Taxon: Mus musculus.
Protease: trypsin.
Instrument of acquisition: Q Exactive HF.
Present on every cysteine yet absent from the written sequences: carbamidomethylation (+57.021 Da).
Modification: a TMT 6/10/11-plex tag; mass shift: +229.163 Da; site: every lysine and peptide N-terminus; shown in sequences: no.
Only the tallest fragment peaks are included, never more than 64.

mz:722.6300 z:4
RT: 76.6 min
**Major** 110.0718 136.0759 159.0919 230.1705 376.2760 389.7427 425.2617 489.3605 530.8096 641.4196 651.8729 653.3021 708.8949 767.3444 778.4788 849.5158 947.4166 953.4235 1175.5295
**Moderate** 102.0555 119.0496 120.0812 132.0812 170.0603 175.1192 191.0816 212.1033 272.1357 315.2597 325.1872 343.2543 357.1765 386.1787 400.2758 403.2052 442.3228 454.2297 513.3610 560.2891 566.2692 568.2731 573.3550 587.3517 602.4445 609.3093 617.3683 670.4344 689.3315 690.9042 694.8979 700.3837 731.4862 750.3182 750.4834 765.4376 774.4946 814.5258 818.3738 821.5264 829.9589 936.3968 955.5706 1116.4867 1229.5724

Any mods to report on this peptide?
Nope.

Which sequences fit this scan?
  GIIQHAPNLENIELYWNSYNNR	90%

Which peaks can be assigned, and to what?
- E immonium, 102.0555
- H immonium, 110.0718
- Y immonium, 136.0759
- W immonium, 159.0919
- y1+, 175.1192
- int. PN, 212.1033
- whole tag, 230.1705
- y2-NH3+, 272.1357
- int. PNL, 325.1872
- int. NLE, 357.1765
- y3-NH3+, 386.1787
- b5++, 389.7427
- b2+, 400.2758
- y3+, 403.2052
- b6++, 425.2617
- int. PNLE, 454.2297
- b3+, 513.3610
- b8++, 530.8096
- y4+, 566.2692
- int. PNLEN, 568.2731
- b9++, 587.3517
- b4+, 641.4196
- b10++, 651.8729
- y5+, 653.3021
- b11-NH3++, 700.3837
- b11++, 708.8949
- y6-NH3+, 750.3182
- a5+, 750.4834
- b12++, 765.4376
- y6+, 767.3444
- b5+, 778.4788
- a6+, 821.5264
- b13++, 829.9589
- b6+, 849.5158
- y7-NH3+, 936.3968
- y7+, 953.4235
- y8+, 1116.4867
- y9+, 1229.5724

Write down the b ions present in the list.
b2, b3, b4, b5, b6, b8, b9, b10, b11, b12 and b13.